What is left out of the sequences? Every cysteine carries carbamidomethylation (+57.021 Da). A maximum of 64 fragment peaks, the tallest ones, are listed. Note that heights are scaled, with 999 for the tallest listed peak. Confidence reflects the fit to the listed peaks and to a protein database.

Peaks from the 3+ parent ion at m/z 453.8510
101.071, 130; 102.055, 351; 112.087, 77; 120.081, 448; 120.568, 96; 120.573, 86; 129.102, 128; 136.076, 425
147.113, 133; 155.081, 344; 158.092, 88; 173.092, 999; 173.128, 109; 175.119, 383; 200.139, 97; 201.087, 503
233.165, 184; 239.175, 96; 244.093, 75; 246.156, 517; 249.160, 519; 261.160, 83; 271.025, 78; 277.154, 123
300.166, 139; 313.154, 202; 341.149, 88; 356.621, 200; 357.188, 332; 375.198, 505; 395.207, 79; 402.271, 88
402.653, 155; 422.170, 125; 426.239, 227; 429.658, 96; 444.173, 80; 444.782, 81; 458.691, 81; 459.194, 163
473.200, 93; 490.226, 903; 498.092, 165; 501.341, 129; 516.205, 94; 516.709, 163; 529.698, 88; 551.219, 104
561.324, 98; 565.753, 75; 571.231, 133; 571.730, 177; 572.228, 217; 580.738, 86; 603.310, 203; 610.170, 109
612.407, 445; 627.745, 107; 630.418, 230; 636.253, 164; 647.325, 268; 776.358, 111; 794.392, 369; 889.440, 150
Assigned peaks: none made
Sequence: unknown
Neutral mass: 1358.531 Da

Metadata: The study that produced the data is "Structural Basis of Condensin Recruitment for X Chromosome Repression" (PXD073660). The sample under study is from Caenorhabditis elegans. The sample: treatment: BS3 cross-linking; dose: 0.5 mM BS3; extract: in-gel trypsin digest of cross-linked bands. Proteins were digested with trypsin. Instrument = Orbitrap Ascend.